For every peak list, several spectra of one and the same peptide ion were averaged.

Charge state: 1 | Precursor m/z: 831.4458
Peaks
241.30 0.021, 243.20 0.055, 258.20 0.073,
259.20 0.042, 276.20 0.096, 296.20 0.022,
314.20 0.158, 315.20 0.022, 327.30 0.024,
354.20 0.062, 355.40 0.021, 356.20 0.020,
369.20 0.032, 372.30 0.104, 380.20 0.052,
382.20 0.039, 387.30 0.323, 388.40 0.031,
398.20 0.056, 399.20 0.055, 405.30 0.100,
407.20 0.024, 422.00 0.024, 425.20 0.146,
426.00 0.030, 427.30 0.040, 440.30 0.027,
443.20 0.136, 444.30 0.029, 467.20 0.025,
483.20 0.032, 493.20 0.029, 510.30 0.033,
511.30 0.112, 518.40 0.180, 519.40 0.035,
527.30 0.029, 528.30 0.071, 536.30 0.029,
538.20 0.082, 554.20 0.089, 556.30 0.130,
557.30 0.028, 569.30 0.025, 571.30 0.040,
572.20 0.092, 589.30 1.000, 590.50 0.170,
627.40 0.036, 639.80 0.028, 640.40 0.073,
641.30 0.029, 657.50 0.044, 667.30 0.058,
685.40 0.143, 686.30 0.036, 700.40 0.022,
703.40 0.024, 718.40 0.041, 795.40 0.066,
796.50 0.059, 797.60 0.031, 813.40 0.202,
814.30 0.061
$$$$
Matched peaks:
276.20 y2
314.20 b3
387.30 y3-H2O
388.40 y3-H2O+i
405.30 y3
518.40 y4
519.40 y4+i
538.20 b5-H2O
556.30 b5
557.30 b5+i
589.30 y5
685.40 b6
686.30 b6+i
813.40 p-H2O
First choice: LEALEEK
Estimated probability: 0.99
Next best: -
Modifications: none | Elemental formula: C36H62N8O14 | Explained intensity: 50% | Order not shown by the fragments: L1-E2

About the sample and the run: The analysed material came from Homo sapiens. How were the ions fragmented? By CID. Expect fragment mass errors of up to 0.5 m/z.